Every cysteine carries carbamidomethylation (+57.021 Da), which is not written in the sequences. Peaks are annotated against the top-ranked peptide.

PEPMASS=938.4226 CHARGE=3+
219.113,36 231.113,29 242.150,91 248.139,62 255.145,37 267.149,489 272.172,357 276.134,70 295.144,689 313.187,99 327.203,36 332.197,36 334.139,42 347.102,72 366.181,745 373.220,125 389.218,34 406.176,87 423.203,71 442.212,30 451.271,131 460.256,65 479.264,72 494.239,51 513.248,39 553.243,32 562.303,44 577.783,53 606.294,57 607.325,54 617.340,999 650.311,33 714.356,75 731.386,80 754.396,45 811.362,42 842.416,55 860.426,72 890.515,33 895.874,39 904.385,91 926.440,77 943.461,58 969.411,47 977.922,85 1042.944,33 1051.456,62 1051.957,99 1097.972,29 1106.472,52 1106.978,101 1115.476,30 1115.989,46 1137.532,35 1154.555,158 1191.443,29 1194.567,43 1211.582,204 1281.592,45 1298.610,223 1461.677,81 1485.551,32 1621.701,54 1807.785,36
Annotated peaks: none
First choice: no reliable match

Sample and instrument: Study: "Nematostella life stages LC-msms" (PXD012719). The sample was obtained from Nematostella vectensis. Eggs dejellied with cysteine; lysis in 8 M urea/ammonium bicarbonate, DTT/iodoacetamide, trypsin digestion, C18 StageTip desalting; nanoUHPLC 180-min gradient on 50 cm PepMap C18, Q Exactive Plus, data-dependent top-15 HCD. Digestion of the proteins employed trypsin. Fragmented by HCD.